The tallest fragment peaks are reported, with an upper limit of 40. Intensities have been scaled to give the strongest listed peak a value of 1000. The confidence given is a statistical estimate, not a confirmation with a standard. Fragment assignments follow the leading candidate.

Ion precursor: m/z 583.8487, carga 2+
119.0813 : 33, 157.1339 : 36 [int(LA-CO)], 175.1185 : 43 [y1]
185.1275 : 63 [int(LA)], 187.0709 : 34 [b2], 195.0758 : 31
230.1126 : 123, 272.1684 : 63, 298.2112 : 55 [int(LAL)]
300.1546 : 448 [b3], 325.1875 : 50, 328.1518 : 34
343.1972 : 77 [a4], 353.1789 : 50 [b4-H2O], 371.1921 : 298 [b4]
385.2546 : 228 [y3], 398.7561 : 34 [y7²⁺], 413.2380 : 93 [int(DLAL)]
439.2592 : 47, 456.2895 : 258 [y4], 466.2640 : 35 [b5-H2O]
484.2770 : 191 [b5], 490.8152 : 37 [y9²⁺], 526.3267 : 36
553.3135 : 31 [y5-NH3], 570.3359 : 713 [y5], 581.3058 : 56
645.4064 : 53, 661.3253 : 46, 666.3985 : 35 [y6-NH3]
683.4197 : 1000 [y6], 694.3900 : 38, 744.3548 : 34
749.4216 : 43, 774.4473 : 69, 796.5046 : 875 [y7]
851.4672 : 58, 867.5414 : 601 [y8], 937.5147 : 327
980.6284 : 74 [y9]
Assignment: ADLALLNAPLR (confident, 99%)
Molecular formula: C52H91N15O15
Mass error: +0.8 ppm
Bond coverage: 8 of 10
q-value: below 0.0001
Protein match: GDP-mannose 4,6-dehydratase (gmd, A0A0D8FTD5)
Location: 314-324
Organism: Ferrimicrobium acidiphilum
Neutral mass: 1165.683 Da
Residues whose order the peaks leave open: A1-D2, P9-L10

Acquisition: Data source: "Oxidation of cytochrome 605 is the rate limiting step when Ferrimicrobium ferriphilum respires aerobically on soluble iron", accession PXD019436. The sample comes from Ferrimicrobium acidiphilum DSM 19497. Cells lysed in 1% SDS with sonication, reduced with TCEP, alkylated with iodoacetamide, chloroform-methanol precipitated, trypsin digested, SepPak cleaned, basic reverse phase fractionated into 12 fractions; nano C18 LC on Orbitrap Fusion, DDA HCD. Sample conditions: strain: DSM 19497; material: cells. Digestion enzyme: trypsin. Instrument: Orbitrap Fusion (fragmentation by HCD).